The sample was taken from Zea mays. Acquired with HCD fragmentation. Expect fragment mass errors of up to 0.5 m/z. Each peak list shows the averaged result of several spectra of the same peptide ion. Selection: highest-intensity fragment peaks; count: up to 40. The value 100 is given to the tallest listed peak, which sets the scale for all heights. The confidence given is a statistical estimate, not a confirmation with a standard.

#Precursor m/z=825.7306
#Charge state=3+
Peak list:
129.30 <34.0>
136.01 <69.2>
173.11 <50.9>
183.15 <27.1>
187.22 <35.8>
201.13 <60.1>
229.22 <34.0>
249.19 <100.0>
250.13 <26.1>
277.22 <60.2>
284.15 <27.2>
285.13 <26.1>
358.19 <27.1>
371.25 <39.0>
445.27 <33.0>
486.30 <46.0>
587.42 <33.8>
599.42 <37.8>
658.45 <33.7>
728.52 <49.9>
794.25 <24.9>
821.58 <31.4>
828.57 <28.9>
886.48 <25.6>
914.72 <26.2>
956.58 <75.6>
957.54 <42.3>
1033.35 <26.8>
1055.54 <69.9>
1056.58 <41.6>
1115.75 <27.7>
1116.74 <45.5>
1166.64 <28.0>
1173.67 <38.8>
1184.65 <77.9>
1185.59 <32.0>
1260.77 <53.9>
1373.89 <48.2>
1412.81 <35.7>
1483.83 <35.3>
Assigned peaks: y_2 +HK (284.15), y_3 +S (371.25), y_4 +D (486.30), y_5 +I (599.42), y_6 +E (728.52), y_8 +EV (956.58), y_9 +V (1055.54), y_10 +E (1184.65), y_12 +DI (1412.81), y_13 +A (1483.83), b_2 +AT (173.11), y_10-18 (1166.64), y_8 iso1 (957.54), y_9 iso1 (1056.58), y_10 iso1 (1185.59)
Matches:
- ATLDEN[Deamidated]FSLADIEVEVEIDSHK (confidence 99%)
PTMs: deamidation on N6 | Chemical formula: C107H167N25O42 | Matched intensity: 41% | Residues the ladder does not order: A1-T2, L3-L9, D11-I12, E15-V16, H21-K22